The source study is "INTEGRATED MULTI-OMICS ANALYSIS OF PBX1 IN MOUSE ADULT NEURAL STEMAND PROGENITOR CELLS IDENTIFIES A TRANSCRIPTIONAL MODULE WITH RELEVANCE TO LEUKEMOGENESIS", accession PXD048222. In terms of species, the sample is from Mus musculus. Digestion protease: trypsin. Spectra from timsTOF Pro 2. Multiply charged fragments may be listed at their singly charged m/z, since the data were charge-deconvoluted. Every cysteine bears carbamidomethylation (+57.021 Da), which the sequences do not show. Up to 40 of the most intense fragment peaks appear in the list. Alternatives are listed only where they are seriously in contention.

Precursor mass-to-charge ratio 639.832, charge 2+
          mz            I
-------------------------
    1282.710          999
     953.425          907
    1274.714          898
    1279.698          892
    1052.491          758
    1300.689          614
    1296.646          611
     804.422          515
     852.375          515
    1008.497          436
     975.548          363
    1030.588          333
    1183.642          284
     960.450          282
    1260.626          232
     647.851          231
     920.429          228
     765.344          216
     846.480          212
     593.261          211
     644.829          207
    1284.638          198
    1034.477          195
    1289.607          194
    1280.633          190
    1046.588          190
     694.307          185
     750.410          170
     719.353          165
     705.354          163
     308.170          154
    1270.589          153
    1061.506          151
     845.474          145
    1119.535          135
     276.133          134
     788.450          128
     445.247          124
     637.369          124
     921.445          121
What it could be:
  LIVTSATMDAEK (prob. 0.99)
Mods: none; Calculated mass: 1277.6537 Da; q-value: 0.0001
Ions assigned: {"593.261": "y5+", "694.307": "y6+", "765.344": "y7+", "852.375": "y8+", "953.425": "y9+", "1052.491": "y10+", "1034.477": "y10-H2O+"}